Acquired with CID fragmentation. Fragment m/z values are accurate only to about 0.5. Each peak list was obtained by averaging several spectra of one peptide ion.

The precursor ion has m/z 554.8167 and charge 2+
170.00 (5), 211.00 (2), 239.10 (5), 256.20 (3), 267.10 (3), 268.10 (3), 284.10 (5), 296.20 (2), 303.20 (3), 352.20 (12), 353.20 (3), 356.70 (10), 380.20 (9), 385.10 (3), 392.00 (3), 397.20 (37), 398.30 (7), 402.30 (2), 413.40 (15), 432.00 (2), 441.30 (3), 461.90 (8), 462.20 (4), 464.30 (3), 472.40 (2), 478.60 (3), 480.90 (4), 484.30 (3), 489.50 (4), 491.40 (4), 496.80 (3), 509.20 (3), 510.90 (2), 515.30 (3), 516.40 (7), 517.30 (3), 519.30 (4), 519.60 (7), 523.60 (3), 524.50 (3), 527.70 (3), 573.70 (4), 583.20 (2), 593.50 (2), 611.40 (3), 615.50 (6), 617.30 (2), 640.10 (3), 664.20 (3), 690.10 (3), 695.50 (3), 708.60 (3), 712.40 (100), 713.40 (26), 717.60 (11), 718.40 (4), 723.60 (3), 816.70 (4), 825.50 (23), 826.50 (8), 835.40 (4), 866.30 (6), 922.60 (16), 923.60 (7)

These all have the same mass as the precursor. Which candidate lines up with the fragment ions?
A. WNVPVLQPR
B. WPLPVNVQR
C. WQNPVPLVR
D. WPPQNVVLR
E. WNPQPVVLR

B fits best.

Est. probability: 0.99
Ion assignments:
a2 256.20
b2 284.10
y2 303.20
y6++ 356.70
b3-NH3 380.20
b3 397.20
b3 13C 398.30
y3 402.30
y7++ 413.40
y6 712.40
y6 13C 713.40
y7 825.50
y7 13C 826.50
y8 922.60
y8 13C 923.60